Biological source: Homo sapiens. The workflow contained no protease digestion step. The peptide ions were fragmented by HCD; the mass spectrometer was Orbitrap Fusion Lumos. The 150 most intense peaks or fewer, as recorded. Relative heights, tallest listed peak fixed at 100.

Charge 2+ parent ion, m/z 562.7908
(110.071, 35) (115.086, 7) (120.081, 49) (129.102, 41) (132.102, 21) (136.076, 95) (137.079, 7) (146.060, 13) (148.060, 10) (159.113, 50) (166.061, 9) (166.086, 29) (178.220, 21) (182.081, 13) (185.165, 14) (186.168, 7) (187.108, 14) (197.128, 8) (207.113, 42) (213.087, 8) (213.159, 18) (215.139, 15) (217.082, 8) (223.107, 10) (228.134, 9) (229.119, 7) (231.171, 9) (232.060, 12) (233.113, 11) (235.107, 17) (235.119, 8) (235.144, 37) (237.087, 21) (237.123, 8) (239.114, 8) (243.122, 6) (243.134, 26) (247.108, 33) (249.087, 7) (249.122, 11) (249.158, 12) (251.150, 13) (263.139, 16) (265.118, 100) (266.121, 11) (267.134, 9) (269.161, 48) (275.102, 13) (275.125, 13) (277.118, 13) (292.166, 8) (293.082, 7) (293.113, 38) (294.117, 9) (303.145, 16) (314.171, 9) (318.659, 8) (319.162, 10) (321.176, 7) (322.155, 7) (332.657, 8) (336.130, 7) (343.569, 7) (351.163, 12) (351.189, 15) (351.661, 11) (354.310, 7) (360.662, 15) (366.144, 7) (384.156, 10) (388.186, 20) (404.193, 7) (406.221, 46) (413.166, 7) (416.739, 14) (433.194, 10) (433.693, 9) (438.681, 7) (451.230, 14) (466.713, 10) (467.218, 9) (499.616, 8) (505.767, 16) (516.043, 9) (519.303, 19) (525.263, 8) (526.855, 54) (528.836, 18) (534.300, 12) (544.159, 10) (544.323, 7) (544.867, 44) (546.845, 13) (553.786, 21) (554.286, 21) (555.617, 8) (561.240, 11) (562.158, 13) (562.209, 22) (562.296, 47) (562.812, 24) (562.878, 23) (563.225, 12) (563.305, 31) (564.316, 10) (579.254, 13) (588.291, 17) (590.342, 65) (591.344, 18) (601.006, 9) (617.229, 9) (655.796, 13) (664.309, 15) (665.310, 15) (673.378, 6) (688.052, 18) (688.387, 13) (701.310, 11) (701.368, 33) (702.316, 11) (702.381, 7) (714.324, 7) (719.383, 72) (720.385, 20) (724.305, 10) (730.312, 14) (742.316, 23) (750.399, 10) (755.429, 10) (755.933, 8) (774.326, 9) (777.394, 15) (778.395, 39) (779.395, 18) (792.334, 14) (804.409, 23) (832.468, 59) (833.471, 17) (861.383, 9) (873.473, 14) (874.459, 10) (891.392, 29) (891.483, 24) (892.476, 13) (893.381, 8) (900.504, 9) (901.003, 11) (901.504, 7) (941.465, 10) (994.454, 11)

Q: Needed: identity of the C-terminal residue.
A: Leucine or isoleucine (L/I).

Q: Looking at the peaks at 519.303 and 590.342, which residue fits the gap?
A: The gap comes to 71.039. The residue that fits is alanine (A), residue mass 71.037.

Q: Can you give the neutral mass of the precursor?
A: 1123.567 Da, calculated as (m/z − 1.00728) × 2.

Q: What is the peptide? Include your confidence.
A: EYLEAIHHL
How sure: confident

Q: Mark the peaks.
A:
a2 265.12
immonium Y 136.08
y6 719.38
y5 590.34
y7 832.47
y2 269.16
y3 406.22
b2 293.11
immonium H 110.07
y6-H2O 701.37
y1 132.10
p-H2O 2+ isotope 554.29
p-H2O 2+ 553.79
b3-H2O 388.19
y6 isotope 720.39
y4 519.30
y5 isotope 591.34
y7 isotope 833.47
y6-H2O 2+ 351.19
y7 2+ 416.74
internal-EAIH 451.23
b2-H2O 275.10
y2-H2O 251.15
a2 isotope 266.12
internal-LEA 314.17
b2 isotope 294.12
immonium Y isotope 137.08

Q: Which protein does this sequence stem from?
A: Thymidine kinase 2, mitochondrial (TK2, O00142), residues 207 to 215.

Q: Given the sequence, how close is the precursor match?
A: We calculate m/z 562.7904, so the error is +0.7 ppm.